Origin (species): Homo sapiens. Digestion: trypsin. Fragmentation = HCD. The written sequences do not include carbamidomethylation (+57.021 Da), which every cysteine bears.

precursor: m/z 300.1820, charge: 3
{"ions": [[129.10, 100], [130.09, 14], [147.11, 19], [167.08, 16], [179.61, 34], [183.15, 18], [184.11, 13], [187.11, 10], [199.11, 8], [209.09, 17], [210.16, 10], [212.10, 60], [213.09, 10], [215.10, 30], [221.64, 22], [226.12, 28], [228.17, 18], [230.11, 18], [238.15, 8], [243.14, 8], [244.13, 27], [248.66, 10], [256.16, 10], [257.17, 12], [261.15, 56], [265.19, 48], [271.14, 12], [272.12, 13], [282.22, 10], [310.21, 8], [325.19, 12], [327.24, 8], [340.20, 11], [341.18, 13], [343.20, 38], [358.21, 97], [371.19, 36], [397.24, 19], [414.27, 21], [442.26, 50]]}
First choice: VKVDVPNK - high, 99%
Formula: C40H71N11O12 | Calculated monoisotopic mass: 897.5284 Da | Mass error: -4.7 ppm | Intensity explained: 57% | Backbone bonds with an ion: 6 of 7 | Protein match: Fibronectin type 3 and ankyrin repeat domains protein 1 (FANK1, Q8TC84) | Location: 135-142 | Organism: Homo sapiens | Precursor neutral mass: 897.524 Da | Residues whose order the peaks leave open: V1-K2
Assignments: 129.10 = y1-H2O, 358.21 = y3, 261.15 = y2, 442.26 = b4, 343.20 = int. KVD, 179.61 = y3++, 244.13 = y2-NH3, 221.64 = b4++, 414.27 = a4, 147.11 = y1, 228.17 = b2, 130.09 = y1-NH3, 341.18 = y3-NH3, 340.20 = y3-H2O, 210.16 = b2-H2O, 310.21 = b3-NH3, 327.24 = b3, 243.14 = y2-H2O